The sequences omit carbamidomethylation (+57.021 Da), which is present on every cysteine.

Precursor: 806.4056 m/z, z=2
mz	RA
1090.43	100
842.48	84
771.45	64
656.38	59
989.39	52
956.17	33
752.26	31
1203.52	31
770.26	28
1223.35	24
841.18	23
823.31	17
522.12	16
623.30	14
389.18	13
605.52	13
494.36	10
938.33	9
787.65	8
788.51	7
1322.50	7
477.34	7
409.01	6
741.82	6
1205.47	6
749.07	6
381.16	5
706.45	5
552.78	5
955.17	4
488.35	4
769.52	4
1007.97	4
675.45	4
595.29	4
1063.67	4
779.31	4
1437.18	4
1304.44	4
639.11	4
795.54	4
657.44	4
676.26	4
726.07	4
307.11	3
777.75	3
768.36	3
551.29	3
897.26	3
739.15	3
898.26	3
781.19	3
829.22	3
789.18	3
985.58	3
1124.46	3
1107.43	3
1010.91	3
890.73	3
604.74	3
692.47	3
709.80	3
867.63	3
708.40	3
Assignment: GFGFITFADPAVVDR
Reliability: 0.99
Could also be: n/a
Mods: none
Monoisotopic mass: 1610.8093 Da
Precursor mass error: -7.8 ppm
Backbone bonds with an ion: 10 of 14
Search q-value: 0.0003
Residues whose order the peaks leave open: F2-F4, P10-A11, D14-R15
Peak identities: 381.16 a4 | 389.18 y3 | 409.01 b4 | 488.35 y4 | 522.12 b5 | 595.29 a6 | 623.30 b6 | 656.38 y6 | 657.44 y6 M+1 | 752.26 b7-H2O | 770.26 b7 | 771.45 y7 | 777.75 y14(2+) | 823.31 b8-H2O | 841.18 b8 | 842.48 y8 | 938.33 b9-H2O | 956.17 b9 | 989.39 y9 | 1090.43 y10 | 1124.46 b11 | 1203.52 y11 | 1205.47 b12-H2O | 1223.35 b12 | 1304.44 b13-H2O | 1322.50 b13

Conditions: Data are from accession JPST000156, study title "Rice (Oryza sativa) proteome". The origin of the sample is Oryza sativa. Peptides were generated by digestion with trypsin. Recorded on LTQ Orbitrap. Fragment tolerance: 0.5 m/z.